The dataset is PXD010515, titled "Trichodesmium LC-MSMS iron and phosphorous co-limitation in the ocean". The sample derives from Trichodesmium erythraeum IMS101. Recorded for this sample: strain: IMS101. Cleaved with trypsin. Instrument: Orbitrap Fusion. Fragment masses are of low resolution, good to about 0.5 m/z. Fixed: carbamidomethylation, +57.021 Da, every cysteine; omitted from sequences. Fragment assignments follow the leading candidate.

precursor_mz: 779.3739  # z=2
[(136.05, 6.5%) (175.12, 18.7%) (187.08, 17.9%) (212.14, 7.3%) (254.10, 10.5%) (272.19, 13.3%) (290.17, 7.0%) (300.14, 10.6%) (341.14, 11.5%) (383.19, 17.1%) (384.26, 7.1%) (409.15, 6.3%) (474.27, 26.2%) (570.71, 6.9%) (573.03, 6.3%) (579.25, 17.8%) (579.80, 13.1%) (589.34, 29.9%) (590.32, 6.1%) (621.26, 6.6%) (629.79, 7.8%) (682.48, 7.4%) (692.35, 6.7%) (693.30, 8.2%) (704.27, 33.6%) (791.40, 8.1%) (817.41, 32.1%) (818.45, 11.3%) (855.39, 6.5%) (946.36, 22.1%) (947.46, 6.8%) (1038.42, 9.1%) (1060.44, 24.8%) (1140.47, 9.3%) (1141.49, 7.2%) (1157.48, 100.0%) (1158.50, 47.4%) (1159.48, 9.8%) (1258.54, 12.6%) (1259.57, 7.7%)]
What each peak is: {"175.12": "y1", "290.17": "y2", "474.27": "y4", "589.34": "y5", "704.27": "y6", "817.41": "y7", "409.15": "y7²⁺", "946.36": "y8", "1060.44": "y9", "1157.48": "y10", "579.25": "y10²⁺", "1258.54": "y11", "629.79": "y11²⁺", "187.08": "b2", "300.14": "b3", "1140.47": "y10-NH3", "383.19": "b4-H2O", "272.19": "a3", "590.32": "y5 13C", "818.45": "y7 13C", "947.46": "y8 13C", "1141.49": "y10-NH3 13C", "1158.50": "y10 13C", "1259.57": "y11 13C"}
Candidates:
1. EGITPNEIDDAIDR, probability 99%
Formula: C64H104N18O27; Monoisotopic mass: 1556.7318 Da; Error: +0.9 ppm; Matched intensity: 79%; Backbone bonds with an ion: 11 of 13; Taxon: Trichodesmium erythraeum; Observed mass: 1556.733 Da